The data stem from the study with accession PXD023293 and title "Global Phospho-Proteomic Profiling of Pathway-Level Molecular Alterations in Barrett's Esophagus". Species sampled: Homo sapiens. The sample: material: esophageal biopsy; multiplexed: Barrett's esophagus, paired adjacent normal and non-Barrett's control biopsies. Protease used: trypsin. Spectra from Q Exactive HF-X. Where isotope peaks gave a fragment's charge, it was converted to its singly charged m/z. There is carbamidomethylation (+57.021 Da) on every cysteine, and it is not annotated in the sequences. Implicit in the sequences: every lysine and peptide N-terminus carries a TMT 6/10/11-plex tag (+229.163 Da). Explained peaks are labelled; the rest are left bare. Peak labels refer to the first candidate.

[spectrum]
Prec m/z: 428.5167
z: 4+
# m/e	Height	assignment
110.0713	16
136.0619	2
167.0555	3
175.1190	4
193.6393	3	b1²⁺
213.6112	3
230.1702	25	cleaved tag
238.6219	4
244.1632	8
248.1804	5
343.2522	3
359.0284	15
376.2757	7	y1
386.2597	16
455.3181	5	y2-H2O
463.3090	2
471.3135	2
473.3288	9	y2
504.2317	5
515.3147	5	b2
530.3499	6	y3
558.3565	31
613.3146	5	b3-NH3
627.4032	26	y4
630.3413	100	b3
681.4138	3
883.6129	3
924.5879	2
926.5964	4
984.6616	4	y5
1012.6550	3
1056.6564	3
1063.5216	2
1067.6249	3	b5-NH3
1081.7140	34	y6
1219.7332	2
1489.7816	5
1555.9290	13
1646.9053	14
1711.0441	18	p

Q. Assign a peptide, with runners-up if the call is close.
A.
#1 REDPKPGPK	99%

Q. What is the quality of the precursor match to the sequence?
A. From the calculated m/z, 428.5172, an error of -1.2 ppm follows.

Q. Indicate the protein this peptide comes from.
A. Protein PRRC2C (PRRC2C, Q9Y520), residues 1629 to 1637.

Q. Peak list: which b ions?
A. b1, b2 and b3.

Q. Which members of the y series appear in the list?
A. y1, y2, y3, y4, y5 and y6.